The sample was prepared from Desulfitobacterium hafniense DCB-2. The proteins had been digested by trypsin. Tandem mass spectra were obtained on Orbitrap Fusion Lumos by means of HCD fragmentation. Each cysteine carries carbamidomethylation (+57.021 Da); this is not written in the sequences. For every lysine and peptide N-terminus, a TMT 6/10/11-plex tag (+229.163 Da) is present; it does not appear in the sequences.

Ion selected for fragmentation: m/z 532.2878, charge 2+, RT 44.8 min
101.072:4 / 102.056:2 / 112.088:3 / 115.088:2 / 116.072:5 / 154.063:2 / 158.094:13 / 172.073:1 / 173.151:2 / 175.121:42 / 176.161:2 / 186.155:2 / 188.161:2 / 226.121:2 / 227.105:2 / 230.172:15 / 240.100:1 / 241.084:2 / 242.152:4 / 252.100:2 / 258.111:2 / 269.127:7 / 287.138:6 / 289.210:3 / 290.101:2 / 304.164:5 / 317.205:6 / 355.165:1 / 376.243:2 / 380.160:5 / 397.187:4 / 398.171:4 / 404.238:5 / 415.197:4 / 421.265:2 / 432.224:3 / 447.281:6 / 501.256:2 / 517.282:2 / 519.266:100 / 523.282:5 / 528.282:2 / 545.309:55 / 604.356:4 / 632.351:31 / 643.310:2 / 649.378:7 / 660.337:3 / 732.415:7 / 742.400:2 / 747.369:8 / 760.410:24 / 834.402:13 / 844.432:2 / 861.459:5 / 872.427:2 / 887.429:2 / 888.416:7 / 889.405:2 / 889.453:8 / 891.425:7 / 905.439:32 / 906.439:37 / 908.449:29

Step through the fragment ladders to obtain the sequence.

The precursor appears at m/z 532.2878 with charge 2+; its neutral mass is 1062.561 Da.

y ions in order from the C-terminus, measured from water plus a proton (19.018):
y1 175.121: +156.103 = R
y2 304.164: +129.043 = E
y3 432.224: +128.060 = Q
y4 545.309: +113.085 = L/I
y5 660.337: +115.028 = D
y6 747.369: +87.032 = S
Difference between MH+ and the last y ion: 316.20 = S with the terminal +229.16

b-ion series, N-terminus onward, starting at 1.007 (a proton):
b1 317.205: +316.198 = S with the terminal +229.16
b2 404.238: +87.033 = S
b3 519.266: +115.028 = D
b4 632.351: +113.085 = L/I
b5 760.410: +128.059 = Q
b6 889.453: +129.043 = E
Taking water and the last b ion from MH+ leaves 156.10 = R

The sequence assigned to this spectrum is SSDLQER, and its computed mass is 1062.551 Da. The mass differences alone cannot distinguish L from I.

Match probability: 99%
Matched peaks:
imm Q 101.072
imm E 102.056
imm R-NH3 112.088
y1-NH3 158.094
y1 175.121
cleaved tag 230.172
internal-QE-H2O 240.100
internal-LQ 242.152
internal-QE 258.111
y2-NH3 287.138
a1 289.210
y2 304.164
b1 317.205
a2 376.243
b2 404.238
y3-NH3 415.197
y3 432.224
b3-H2O 501.256
b3 519.266
prec-H2O^2 523.282
y4-NH3 528.282
y4 545.309
a4 604.356
b4 632.351
y5-NH3 643.310
y5 660.337
a5 732.415
b5-H2O 742.400
y6 747.369
b5 760.410
a6 861.459
b6-NH3 872.427
b6 889.453